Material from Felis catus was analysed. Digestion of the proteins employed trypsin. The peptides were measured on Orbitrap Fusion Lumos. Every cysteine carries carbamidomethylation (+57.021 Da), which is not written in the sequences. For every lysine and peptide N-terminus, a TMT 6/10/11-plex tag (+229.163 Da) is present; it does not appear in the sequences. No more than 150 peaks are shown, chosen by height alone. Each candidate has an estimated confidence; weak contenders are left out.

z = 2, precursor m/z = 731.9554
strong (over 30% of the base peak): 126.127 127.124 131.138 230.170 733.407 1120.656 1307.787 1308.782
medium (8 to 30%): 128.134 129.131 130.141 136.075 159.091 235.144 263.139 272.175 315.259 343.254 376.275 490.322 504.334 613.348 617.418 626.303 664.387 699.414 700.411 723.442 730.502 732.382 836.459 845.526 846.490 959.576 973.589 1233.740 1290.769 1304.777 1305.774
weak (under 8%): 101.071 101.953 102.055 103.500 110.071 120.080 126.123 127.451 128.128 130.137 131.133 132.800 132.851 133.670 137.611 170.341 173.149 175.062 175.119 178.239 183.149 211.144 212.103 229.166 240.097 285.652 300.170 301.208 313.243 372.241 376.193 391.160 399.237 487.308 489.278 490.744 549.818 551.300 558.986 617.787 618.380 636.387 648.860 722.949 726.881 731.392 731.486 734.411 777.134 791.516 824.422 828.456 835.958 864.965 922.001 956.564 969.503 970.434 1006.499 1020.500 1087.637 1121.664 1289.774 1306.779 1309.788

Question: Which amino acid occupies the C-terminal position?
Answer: K, lysine.

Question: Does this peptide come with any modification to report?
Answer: No, there is none to report.

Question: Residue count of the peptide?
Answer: 8 residues in total.

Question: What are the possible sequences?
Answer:
1. IFQDIIQK: almost certain, 99%

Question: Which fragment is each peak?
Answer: reporter ion at 127.124, whole tag at 230.170, reporter ion at 126.127, reporter ion at 131.138, y7 at 1120.656, b1 at 343.254, reporter ion at 130.141, b6 at 959.576, b5 at 846.490, y1 at 376.275, y2 at 504.334, a1 at 315.259, y3 at 617.418, reporter ion at 129.131, y5 at 845.526, p-NH3^2+ at 723.442, b2 at 490.322, reporter ion at 128.134, y6 at 973.589, b3 at 618.380, p-H2O^2+ at 722.949, b7 at 1087.637, y7 iso1 at 1121.664, y6-NH3 at 956.564, internal FQD at 391.160, imm F at 120.080, y2-NH3 at 487.308, reporter ion at 126.123, imm Q at 101.071, reporter ion at 131.133, reporter ion at 128.128, reporter ion at 130.137

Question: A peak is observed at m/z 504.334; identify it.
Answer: The peak at m/z 504.334 is assigned to y2, which represents the last 2 residues (QK), charge 1+.

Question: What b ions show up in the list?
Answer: b1, b2, b3, b5, b6 and b7.